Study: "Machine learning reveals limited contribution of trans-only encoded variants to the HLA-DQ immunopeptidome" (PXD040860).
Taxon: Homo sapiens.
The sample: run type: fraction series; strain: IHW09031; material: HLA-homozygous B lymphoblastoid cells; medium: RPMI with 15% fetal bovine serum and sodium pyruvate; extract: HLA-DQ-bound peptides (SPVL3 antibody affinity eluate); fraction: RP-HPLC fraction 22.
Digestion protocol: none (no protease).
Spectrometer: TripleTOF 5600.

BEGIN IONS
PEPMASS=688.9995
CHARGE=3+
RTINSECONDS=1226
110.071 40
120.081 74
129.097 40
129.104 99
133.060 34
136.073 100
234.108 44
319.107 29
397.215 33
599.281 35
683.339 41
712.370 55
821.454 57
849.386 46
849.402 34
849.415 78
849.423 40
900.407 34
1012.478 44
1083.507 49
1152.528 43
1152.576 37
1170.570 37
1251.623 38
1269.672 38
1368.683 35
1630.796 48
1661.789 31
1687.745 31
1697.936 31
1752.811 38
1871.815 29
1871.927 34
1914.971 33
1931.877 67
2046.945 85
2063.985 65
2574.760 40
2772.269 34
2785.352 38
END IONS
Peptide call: SPREELHYASVVFDSNTN 0.90
Elemental formula: C89H133N25O32
Calculated monoisotopic mass: 2063.9548 Da
Precursor mass error: +10.6 ppm
Bond coverage: 10 of 17
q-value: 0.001
Taxon: Homo sapiens
Measured neutral mass: 2063.977 Da
Residues the ladder does not order: S1-E5, F13-D14, S15-N16
Peak annotations: 110.071 is imm H; 120.081 is imm F; 133.060 is y1; 136.073 is imm Y; 234.108 is y2; 599.281 is b5; 712.370 is b6; 849.423 is b7; 1012.478 is b8; 1083.507 is b9; 1152.528 is b10-H2O; 1170.570 is b10; 1251.623 is b11-H2O; 1368.683 is b12; 1630.796 is b14